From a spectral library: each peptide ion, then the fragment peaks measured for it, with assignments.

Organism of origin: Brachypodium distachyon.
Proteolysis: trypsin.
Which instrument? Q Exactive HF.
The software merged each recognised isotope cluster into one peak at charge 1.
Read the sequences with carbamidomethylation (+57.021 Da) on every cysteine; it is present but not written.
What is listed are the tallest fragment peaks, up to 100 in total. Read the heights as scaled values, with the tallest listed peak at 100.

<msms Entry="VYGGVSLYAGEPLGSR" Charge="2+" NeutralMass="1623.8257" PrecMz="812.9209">
<m_z>110.072 115.088 119.050 119.082 120.081 129.102 130.065 130.087 136.076 141.102 143.118 147.113 159.092 169.097 171.113 175.119 183.149 186.123 187.108 193.098 197.128 198.087 201.123 209.139 211.145 214.119 214.697 214.723 215.140 216.097 216.135 219.150 221.094 227.103 228.134 230.113 235.144 240.133 244.132 244.166 247.143 249.160 263.138 278.114 282.183 283.141 301.149 303.176 313.187 317.186 319.172 320.162 329.183 332.162 349.187 377.182 381.212 396.226 418.217 431.231 445.248 446.201 448.260 454.229 476.252 502.268 508.286 512.282 529.309 534.264 535.280 559.288 563.250 577.299 648.352 658.356 685.368 697.350 715.372 720.367 749.383 786.409 925.457 949.473 973.456 980.415 984.519 1001.499 1012.468 1038.527 1062.559 1076.449 1140.571 1149.590 1238.621 1248.645 1249.630 1305.665 1362.698 1364.688</m_z>
<RelativeIntensity>9.9 3.0 2.5 2.5 15.4 48.4 2.9 6.1 60.1 4.0 5.5 13.7 7.9 2.4 7.9 17.2 3.8 5.2 2.3 2.7 3.8 2.8 4.5 6.5 4.3 8.7 11.7 11.1 2.8 3.8 2.5 2.9 2.3 3.2 12.4 12.2 42.3 2.5 2.5 8.4 4.4 3.2 16.3 10.3 5.3 7.0 6.9 4.3 8.8 4.0 4.8 4.2 3.3 5.2 26.1 24.6 2.6 2.7 2.2 5.1 2.2 5.4 15.7 4.8 4.2 4.2 5.2 6.0 44.7 2.3 4.9 12.6 10.9 4.4 2.8 5.1 4.3 4.4 39.0 5.3 2.2 58.0 6.6 97.8 11.4 2.3 2.9 4.3 7.0 3.5 27.2 13.1 3.1 100.0 2.4 3.3 2.3 7.7 33.0 3.9</RelativeIntensity>
<ion>"" "" "" "" "" "" "" "" "immonium Y" "" "internal-LG-CO" "" "" "internal-VS-H2O" "internal-LG" "y1+" "internal-PL-CO" "" "internal-VS" "internal-YG-CO" "" "" "internal-SL" "" "internal-PL" "internal-GGV" "" "" "" "" "" "" "internal-YG" "internal-EP" "" "" "a2+" "" "" "" "" "" "b2+" "internal-YGG" "" "" "internal-GGVS" "" "" "" "y3+" "b3+" "" "" "a4+" "b4+" "" "" "" "" "" "" "" "" "b5+" "" "" "y5-NH3+" "y5+" "" "" "" "" "" "" "y6+" "" "" "y7+" "" "" "y8+" "" "y9+" "" "" "" "" "" "" "y10+" "" "" "y11+" "" "y12+" "" "y13+" "y14+" ""</ion>
</msms>
Assignment confidence: 0.99